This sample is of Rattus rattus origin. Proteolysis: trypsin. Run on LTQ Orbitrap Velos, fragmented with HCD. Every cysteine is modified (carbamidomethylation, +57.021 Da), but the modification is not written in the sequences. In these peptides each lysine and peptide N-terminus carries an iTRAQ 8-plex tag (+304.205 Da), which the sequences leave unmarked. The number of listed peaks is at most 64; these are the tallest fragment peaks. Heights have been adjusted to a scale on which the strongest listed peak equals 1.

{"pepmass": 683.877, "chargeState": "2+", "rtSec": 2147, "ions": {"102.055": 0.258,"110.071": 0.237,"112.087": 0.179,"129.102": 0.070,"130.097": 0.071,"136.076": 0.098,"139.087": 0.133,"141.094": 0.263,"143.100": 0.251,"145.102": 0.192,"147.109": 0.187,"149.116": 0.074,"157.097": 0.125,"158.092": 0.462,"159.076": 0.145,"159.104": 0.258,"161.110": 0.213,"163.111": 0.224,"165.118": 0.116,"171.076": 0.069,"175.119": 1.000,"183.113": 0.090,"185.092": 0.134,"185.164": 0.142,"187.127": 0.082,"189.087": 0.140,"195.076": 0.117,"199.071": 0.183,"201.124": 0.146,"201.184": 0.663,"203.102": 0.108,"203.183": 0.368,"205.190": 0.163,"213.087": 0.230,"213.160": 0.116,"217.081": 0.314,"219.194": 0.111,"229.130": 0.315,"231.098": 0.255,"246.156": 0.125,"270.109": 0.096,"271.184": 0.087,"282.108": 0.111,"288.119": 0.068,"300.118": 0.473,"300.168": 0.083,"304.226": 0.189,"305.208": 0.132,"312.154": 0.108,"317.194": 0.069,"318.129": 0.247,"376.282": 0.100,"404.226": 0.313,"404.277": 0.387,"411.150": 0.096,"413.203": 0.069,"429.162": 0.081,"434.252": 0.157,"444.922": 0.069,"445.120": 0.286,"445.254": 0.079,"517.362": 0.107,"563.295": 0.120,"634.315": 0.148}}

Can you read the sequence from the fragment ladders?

With m/z 683.877 and charge 2+, the precursor has a neutral mass of 1365.739 Da.

y series, read from the C-terminus, beginning at water plus a proton (19.018):
y1 175.119: +156.101 = R
y2 246.156: +71.037 = A
y3 317.194: +71.038 = A
y4 404.226: +87.032 = S
y6 634.315: +230.089 = possibly E + T, or M + V (order not shown)
Mass difference, last y ion to MH+: 732.43 = an open gap

For the b series, read from the N-terminus and start from a proton (1.007):
b1 404.277: +403.270 = V with the terminal +304.21
b2 517.362: +113.085 = L/I

Joining the ladders at b 517.362 and y 634.315: 216.08 = possibly D + T, or E + S (order not shown)

Partial sequence: VL<gap 216.08><gap 230.089>SAAR. Read L as L or I.

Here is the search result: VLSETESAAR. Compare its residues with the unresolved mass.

Gap 216.08 -> SE (216.075)
Gap 230.089 -> TE (230.090)
The whole peptide comes to 1365.741 Da, against 1365.739 measured.

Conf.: almost certain, 99%
Peak identities:
102.055 imm. E
112.087 imm. R-NH3
158.092 y1-NH3
175.119 y1
229.130 y2-NH3
246.156 y2
270.109 internal-ESA-H2O
288.119 internal-ESA
300.118 internal-SET-H2O
300.168 y3-NH3
305.208 intact tag
317.194 y3
318.129 internal-SET
376.282 a1
404.226 y4
404.277 b1
517.362 b2
634.315 y6